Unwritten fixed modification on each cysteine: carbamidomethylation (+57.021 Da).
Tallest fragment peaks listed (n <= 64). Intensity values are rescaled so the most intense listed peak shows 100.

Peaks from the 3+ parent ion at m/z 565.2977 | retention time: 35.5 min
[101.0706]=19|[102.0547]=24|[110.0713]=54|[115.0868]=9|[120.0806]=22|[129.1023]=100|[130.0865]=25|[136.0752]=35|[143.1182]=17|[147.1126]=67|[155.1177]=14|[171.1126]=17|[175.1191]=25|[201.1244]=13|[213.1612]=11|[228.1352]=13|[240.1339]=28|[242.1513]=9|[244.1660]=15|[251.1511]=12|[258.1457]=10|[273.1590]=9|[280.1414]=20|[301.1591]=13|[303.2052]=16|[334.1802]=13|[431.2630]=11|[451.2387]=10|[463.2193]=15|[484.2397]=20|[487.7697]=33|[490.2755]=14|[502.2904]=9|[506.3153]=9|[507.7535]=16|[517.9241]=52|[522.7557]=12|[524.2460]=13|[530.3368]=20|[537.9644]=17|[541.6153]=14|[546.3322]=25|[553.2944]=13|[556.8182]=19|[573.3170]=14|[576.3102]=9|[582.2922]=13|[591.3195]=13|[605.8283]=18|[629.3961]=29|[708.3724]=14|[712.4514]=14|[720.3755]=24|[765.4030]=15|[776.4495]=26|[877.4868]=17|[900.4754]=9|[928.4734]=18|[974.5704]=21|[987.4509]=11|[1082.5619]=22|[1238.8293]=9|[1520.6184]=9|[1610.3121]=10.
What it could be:
1. EKYGIEPTM[Oxidation]VVQGVK	99%
Mods: oxidation on M9; Calculated monoisotopic mass: 1692.8757 Da; Explained intensity: 39%; Bond coverage: 9 of 14; Measured neutral mass: 1692.871 Da
Interpreted peaks: 129.1023: y_1-H2O | 147.1126: y_1 | 136.0752: imm. Y | 487.7697: y_9++ | 629.3961: y_6 | 240.1339: b_2-H2O | 130.0865: y_1-NH3 | 102.0547: a_1 | 530.3368: y_5 | 101.0706: imm. Q | 877.4868: y_8 | 303.2052: y_3 | 463.2193: internal YGIE | 334.1802: internal YGI | 591.3195: b_5 | 524.2460: b_9-H2O++ | 431.2630: y_4 | 258.1457: b_2

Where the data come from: Source species: Homo sapiens. Digestion enzyme: trypsin. Fragmentation used: HCD.